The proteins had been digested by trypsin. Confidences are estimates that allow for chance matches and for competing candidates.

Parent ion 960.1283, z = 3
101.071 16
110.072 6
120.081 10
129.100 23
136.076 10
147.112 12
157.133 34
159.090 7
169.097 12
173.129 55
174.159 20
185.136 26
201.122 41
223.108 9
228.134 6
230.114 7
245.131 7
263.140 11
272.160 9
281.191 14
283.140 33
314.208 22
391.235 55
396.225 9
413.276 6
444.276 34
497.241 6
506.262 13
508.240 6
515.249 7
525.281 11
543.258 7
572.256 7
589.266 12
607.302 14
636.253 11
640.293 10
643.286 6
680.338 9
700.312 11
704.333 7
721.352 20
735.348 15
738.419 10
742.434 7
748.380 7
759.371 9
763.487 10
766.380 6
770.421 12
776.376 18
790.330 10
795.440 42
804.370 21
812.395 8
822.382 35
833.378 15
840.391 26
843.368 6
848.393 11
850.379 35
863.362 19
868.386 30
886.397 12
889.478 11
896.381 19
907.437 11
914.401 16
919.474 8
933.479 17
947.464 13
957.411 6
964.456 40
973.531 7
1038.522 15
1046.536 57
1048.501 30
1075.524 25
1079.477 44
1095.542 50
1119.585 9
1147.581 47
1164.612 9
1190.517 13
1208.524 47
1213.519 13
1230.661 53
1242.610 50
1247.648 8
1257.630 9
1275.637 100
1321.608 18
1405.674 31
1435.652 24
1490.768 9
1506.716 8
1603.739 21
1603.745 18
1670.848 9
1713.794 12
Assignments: y1 at 147.112; y3 at 391.235; y4 at 506.262; y6 at 721.352; y7 at 907.437; y8 at 964.456; y9 at 1079.477; y10 at 1208.524; y11 at 1321.608; y12 at 1435.652; y14 at 1603.739; b2 at 201.122; b3 at 314.208; b4 at 413.276; b7 at 770.421; b8 at 933.479; b9 at 1048.501; b10 at 1147.581; b11 at 1275.637; b15 at 1670.848; y6-NH3 at 704.333; y10-H2O at 1190.517; y15-H2O at 1713.794; b11-H2O at 1257.630; a2 at 173.129; a10 at 1119.585; a11 at 1247.648; internal-PAN at 283.140; internal-VQPA at 396.225; internal-PANLED at 640.293; imm(Q) at 101.071; imm(H) at 110.072; imm(F) at 120.081; imm(Y) at 136.076; imm(W) at 159.090
Interpretation: TVLVYGHYDVQPANLEDGWNTDPFK 0.99
Chemical formula: C132H188N32O41; Calculated monoisotopic mass: 2877.3610 Da; Error: +0.7 ppm; Intensity explained: 42%; Cleavages seen: 18 of 24; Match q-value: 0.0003; Neutral mass: 2877.363 Da